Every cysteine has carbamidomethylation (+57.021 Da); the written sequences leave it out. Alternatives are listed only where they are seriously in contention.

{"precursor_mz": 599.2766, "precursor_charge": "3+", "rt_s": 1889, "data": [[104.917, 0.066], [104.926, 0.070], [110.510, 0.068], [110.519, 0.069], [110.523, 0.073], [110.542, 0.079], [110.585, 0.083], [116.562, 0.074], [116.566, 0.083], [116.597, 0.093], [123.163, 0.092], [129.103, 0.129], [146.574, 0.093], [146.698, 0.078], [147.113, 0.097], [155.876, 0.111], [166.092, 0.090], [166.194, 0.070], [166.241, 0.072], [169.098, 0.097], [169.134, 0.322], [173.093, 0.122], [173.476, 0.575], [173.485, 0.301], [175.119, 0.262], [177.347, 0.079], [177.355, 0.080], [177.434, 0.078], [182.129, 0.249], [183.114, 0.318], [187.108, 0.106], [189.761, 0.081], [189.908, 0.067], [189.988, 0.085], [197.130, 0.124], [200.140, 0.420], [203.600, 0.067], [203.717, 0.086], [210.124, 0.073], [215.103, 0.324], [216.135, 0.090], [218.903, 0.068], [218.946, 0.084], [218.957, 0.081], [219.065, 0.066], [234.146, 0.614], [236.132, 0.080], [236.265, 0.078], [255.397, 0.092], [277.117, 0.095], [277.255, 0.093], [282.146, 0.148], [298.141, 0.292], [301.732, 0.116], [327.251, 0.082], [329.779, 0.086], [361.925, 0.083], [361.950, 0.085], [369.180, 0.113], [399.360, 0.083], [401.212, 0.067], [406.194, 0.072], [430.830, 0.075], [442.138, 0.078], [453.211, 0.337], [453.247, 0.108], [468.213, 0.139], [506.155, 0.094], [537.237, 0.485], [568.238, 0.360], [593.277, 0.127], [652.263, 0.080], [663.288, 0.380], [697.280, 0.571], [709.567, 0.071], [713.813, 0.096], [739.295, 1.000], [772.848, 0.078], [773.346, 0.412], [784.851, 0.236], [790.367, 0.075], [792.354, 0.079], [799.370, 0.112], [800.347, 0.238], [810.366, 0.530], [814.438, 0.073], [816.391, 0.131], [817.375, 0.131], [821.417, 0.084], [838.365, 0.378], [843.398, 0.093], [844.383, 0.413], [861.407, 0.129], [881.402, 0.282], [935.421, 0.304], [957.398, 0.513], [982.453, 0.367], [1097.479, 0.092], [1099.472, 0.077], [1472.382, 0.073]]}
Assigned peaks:
129.10 y(1)-H2O
147.11 y(1)
200.14 a(2)
203.60 y(4)++
210.12 b(2)-H2O
216.14 y(2)-H2O
234.15 y(2)
282.15 b(3)-NH3
406.19 y(4)
453.25 b(5)-H2O
468.21 y(9)++
537.24 y(5)
593.28 p-H2O+++
652.26 y(6)
663.29 y(13)++
713.81 y(14)++
739.30 y(7)
773.35 b(8)-NH3
784.85 y(16)++
790.37 b(8)
838.37 y(8)
843.40 b(9)-H2O
844.38 b(9)-NH3
861.41 b(9)
935.42 y(9)
Peptide: QVAATPEAAPVSDMGDSK and a sodium ion in place of a proton (+21.982 Da), position not fixed by the fragments (prob. 90%)
Protein: Peptidoglycan-associated lipoprotein (pal, Q726K3) | Location: 27-44 | Species: Nitratidesulfovibrio vulgaris | Neutral mass: 1794.808 Da

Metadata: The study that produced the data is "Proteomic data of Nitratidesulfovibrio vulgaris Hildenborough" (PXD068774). Source species: Nitratidesulfovibrio vulgaris str. Hildenborough. Sample conditions: strain: Hildenborough DSM 644; material: whole cell pellet; treatment: no sulfamethoxazole; dose: 0 µM; medium: hydrogen, acetate, sulfate; time: day 31, late stationary phase; extract: tryptic digest of crude extract. enzyme=trypsin. The fragmentation method was HCD, and the measurements were made on Orbitrap Fusion.